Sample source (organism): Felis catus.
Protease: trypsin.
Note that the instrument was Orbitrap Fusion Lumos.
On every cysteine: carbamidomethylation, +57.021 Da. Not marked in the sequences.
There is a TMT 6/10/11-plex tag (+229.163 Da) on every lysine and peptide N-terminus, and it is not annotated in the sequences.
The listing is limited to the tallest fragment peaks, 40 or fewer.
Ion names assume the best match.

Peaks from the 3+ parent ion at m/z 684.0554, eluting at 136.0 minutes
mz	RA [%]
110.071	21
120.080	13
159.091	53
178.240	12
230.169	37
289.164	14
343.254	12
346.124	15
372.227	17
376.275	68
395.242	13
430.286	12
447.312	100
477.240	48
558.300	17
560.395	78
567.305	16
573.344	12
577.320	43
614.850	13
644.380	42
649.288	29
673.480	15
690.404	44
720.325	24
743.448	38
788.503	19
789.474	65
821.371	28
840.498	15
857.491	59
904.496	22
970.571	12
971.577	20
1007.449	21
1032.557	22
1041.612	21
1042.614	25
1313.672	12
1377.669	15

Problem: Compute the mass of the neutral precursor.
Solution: Take the m/z, subtract 1.00728, multiply what remains by 3, and you get 2049.144 Da.

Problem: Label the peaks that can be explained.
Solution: [(230.169, "intact tag"), (346.124, "int. TED"), (376.275, "y1"), (430.286, "b2"), (447.312, "y2"), (560.395, "y3"), (577.320, "b3"), (673.480, "y4"), (690.404, "b4"), (788.503, "y5"), (789.474, "b5"), (840.498, "b6-CH4SO"), (904.496, "b6"), (1032.557, "b7"), (1313.672, "b10-CH4SO"), (1377.669, "b10")]

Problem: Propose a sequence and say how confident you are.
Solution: TVM(+15.99)LVDQTEDILAK - 99%